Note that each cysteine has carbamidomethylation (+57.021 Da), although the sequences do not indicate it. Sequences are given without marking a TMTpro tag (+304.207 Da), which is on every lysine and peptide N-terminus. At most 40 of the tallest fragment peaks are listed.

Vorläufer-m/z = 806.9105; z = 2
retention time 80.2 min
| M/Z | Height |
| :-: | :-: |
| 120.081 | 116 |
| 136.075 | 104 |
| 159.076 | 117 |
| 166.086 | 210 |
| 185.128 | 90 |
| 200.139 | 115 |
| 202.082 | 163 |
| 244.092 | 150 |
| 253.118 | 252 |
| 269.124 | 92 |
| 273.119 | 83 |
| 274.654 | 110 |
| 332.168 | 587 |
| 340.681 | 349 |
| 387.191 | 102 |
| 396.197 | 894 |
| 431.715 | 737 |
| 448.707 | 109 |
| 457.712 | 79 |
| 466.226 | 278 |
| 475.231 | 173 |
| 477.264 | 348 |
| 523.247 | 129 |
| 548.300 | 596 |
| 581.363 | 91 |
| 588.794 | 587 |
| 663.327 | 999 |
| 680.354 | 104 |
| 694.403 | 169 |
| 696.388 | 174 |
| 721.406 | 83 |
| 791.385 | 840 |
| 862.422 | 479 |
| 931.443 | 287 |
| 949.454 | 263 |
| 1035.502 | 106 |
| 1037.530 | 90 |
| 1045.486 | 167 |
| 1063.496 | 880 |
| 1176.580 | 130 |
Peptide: GDADQASNILASF
Probability: 0.99
Mods: only the fixed ones | Calculated monoisotopic mass: 1611.8065 Da | Precursor mass error: -0.0 ppm | Share of listed intensity explained: 55% | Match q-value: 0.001 | Measured neutral mass: 1611.806 Da | Order taken from the database: G1-D2, L10-A11
Explained peaks:
mz,ion
166.086,y1
253.118,y2
477.264,b2
548.300,b3
663.327,b4
791.385,b5
862.422,b6
949.454,b7
1063.496,b8
1176.580,b9
931.443,b7-H2O
1045.486,b8-H2O
1035.502,a8
159.076,int. AS
185.128,int. LA
202.082,int. SN
244.092,int. DQ
273.119,int. ASN
120.081,immonium F

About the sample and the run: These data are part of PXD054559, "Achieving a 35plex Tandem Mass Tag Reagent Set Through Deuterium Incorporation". The biological material was derived from Homo sapiens. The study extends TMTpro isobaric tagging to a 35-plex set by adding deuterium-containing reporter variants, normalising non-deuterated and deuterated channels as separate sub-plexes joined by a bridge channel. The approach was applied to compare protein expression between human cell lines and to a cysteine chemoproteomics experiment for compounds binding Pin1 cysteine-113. Conditions of this sample: material: cells. Proteolysis was carried out with trypsin. Precursor fragmentation: HCD.